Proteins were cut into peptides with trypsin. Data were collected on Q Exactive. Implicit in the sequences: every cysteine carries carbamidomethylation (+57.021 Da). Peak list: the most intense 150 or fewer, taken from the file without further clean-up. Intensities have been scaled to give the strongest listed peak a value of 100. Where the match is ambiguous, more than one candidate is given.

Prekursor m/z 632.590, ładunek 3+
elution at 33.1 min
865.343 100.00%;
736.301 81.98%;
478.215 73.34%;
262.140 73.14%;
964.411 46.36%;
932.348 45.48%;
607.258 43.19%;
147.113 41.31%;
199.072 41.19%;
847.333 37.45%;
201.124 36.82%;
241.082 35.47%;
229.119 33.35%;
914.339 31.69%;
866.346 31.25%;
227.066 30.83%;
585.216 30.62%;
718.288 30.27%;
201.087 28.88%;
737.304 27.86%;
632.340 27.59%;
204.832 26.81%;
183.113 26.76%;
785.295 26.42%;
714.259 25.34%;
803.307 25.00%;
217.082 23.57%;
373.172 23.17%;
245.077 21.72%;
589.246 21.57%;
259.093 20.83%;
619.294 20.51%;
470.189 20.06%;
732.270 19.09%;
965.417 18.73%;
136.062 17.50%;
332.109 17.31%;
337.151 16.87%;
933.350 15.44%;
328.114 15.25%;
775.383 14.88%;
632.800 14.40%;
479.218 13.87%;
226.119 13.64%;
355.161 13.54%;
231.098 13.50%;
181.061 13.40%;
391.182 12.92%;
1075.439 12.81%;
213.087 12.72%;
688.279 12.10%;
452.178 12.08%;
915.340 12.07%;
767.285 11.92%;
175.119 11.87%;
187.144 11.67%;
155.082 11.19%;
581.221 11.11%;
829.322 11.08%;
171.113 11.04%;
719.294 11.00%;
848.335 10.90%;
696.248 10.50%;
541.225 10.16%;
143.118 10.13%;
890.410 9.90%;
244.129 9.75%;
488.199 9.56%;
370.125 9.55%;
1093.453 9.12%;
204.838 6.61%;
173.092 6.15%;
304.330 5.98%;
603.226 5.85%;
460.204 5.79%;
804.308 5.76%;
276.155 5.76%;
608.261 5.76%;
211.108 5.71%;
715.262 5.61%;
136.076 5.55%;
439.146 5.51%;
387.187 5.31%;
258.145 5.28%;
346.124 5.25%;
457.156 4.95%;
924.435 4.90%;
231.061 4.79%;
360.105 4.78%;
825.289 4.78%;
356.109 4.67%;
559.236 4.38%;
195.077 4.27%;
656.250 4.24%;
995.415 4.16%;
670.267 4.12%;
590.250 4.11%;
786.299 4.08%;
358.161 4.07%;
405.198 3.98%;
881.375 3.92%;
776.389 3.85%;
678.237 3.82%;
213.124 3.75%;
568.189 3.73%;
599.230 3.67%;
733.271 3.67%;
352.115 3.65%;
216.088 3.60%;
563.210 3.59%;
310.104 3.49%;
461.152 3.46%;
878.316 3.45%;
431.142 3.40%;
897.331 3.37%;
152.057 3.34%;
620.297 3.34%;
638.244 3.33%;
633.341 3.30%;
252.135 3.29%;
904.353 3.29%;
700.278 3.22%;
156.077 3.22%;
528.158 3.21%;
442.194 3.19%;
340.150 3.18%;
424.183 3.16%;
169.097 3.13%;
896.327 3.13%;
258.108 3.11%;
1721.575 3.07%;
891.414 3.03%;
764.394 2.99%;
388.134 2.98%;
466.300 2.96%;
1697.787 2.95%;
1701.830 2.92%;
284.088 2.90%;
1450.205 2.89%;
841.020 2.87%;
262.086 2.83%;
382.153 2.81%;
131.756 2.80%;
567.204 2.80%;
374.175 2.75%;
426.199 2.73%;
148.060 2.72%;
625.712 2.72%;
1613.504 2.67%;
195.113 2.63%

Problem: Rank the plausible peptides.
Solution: EDKDDEAEVEEESEDK, 99%

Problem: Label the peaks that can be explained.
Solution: y1 147.113; y2 262.140; y3 391.182; y4 478.215; y5 607.258; y6 736.301; y7 865.343; y8 964.411; y9 1093.453; b2 245.077; b3 373.172; b4 488.199; b5 603.226; b6 732.270; b7 803.307; b8 932.348; y2-18 244.129; y4-18 460.204; y4-17^2+ 231.098; y5-18 589.246; y6-18 718.288; y7-18 847.333; y9-18 1075.439; b2-18 227.066; b3-18 355.161; b4-18 470.189; b5-18 585.216; b6-18 714.259; b7-18 785.295; b8-18 914.339; a2 217.082; a8 904.353; int. EA-28 173.092; int. EA 201.087; int. EV-28 201.124; int. EV-18 211.108; int. EV 229.119; int. DD 231.061; int. EE-18 241.082; int. EE 259.093; int. EES-18 328.114; int. SED 332.109; int. EVE-18 340.150; int. EES 346.124; int. EVE 358.161; int. DDE 360.105; int. EEE-18 370.125; int. EEE 388.134; int. DDEA 431.142; int. ESED 461.152; b3 M+1 374.175; y4 M+1 479.218; y5-18 M+1 590.250; y5 M+1 608.261; b6-18 M+1 715.262; y6-18 M+1 719.294; b6 M+1 733.271; y6 M+1 737.304; b7-18 M+1 786.299; b7 M+1 804.308; y7-18 M+1 848.335; y7 M+1 866.346; b8-18 M+1 915.340; b8 M+1 933.350; y8 M+1 965.417